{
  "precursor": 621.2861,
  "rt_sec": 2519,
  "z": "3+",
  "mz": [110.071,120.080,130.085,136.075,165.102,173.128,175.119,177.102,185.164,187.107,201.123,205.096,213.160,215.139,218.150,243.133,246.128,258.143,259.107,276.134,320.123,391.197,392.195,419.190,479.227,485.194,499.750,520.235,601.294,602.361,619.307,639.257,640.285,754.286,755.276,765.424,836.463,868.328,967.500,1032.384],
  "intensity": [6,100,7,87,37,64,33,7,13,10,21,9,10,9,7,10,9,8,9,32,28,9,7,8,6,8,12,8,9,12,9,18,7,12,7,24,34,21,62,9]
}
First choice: SLGFDVIVYNDC(cam)SC(pam)AK
Match confidence: 75%
Fragment ions: Imm-F 120.080, Imm-Y 136.075, a2 173.128, internal GFD 320.123, b2 201.123, y7 868.328, y5 639.257, internal VI-28 185.164, y6 754.286, internal VI 213.160, internal GF 205.096, b6 619.307, b6-18 601.294, b5 520.235, b3 258.143, internal GFDV 419.190, y3 392.195, internal GF-28 177.102, y1-17 130.085, y2 218.150, y4 479.227

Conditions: The biological source of the sample is Homo sapiens. Enzyme: trypsin. Acquisition: HCD on LTQ Orbitrap Velos.